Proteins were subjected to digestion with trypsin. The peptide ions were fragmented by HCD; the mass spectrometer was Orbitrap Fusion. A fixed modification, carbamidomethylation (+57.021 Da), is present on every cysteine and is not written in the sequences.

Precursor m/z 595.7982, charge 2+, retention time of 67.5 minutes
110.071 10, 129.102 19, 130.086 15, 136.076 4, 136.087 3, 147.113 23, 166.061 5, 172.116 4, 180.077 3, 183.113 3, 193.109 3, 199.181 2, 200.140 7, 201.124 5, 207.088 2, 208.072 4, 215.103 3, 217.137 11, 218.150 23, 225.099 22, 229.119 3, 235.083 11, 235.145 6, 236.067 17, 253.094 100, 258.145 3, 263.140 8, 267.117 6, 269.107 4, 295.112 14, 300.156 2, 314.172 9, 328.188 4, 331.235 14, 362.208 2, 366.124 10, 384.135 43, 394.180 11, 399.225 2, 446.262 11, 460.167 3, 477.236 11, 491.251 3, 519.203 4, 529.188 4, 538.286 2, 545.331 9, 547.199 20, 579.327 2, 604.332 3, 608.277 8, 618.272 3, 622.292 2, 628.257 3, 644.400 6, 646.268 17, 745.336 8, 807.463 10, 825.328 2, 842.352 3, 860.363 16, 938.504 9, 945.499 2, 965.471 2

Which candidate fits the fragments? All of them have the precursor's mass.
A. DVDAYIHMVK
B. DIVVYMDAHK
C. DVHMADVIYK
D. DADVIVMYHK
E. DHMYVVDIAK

The answer is E. Ion matches (b and y): 3 for A, 4 for B, 3 for C, 2 for D and 15 for E.

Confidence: 99%
Matched peaks: [(110.071, "imm H"), (129.102, "y1-H2O+"), (130.086, "y1-NH3+"), (136.076, "imm Y"), (147.113, "y1+"), (200.140, "y2-H2O+"), (201.124, "y2-NH3+"), (215.103, "internal VD"), (218.150, "y2+"), (225.099, "a2+"), (229.119, "internal DI"), (235.083, "b2-H2O+"), (235.145, "internal YV-CO"), (253.094, "b2+"), (263.140, "internal YV"), (267.117, "internal MY-CO"), (269.107, "internal HM"), (295.112, "internal MY"), (300.156, "internal DIA"), (314.172, "internal VVD"), (328.188, "internal VDI"), (331.235, "y3+"), (362.208, "internal YVV"), (366.124, "b3-H2O+"), (384.135, "b3+"), (394.180, "internal MYV"), (399.225, "internal VDIA"), (446.262, "y4+"), (477.236, "internal YVVD"), (519.203, "a4+"), (529.188, "b4-H2O+"), (538.286, "y9++"), (545.331, "y5+"), (547.199, "b4+"), (618.272, "a5+"), (628.257, "b5-H2O+"), (644.400, "y6+"), (646.268, "b5+"), (745.336, "b6+"), (807.463, "y7+"), (842.352, "b7-H2O+"), (860.363, "b7+"), (938.504, "y8+")]